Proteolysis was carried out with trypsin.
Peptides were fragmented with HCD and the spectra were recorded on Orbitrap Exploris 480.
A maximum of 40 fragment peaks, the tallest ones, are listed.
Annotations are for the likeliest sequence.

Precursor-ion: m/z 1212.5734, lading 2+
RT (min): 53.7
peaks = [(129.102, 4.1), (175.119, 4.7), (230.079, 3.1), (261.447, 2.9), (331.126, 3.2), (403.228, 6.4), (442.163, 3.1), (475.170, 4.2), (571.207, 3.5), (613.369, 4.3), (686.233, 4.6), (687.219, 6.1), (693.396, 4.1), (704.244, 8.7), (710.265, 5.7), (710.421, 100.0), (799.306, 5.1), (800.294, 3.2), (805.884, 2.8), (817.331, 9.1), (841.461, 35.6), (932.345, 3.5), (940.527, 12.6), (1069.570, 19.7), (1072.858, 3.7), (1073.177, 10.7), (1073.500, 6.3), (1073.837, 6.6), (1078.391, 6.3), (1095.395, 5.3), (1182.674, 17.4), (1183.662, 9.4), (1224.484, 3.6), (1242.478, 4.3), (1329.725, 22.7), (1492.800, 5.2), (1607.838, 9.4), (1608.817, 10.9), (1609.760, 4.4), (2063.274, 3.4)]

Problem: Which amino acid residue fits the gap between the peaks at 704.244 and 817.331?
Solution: Difference 113.087, in line with leucine or isoleucine (L/I) (residue mass 113.084).

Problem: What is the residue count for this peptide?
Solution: 20 residues.

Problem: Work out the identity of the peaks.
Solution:
y1 +R	175.119
y3 +VE	403.228
y5 +PI	613.369
y6 +P	710.421
y7 +M	841.461
y8 +V	940.527
y9 +E	1069.570
y10 +L	1182.674
y11 +F	1329.725
y12 +Y	1492.800
y13 +D	1607.838
b2 +DN	230.079
b3 +T	331.126
b6 +EED	704.244
b7 +I	817.331
b8 +D	932.345
b9 +Y	1095.395
b10 +F	1242.478
y6-NH3	693.396
b4-H2O	442.163
b5-H2O	571.207
b6-H2O	686.233
b6-NH3	687.219
b7-H2O	799.306
b7-NH3	800.294
b9-NH3	1078.391
b10-H2O	1224.484
int(TEED)	475.170

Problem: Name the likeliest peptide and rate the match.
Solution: DNTEEDIDYFLEVMPPIVER, probability 99%

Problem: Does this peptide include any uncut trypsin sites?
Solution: No.

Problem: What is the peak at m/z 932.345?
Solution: At m/z 932.345 the ion is b8, which denotes the first 8 residues (DNTEEDID), charge 1+.

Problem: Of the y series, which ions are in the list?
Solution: y1, y3, y5, y6, y7, y8, y9, y10, y11, y12 and y13.

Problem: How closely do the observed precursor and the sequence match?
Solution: The deviation from the calculated m/z of 1212.5674 is +4.9 ppm.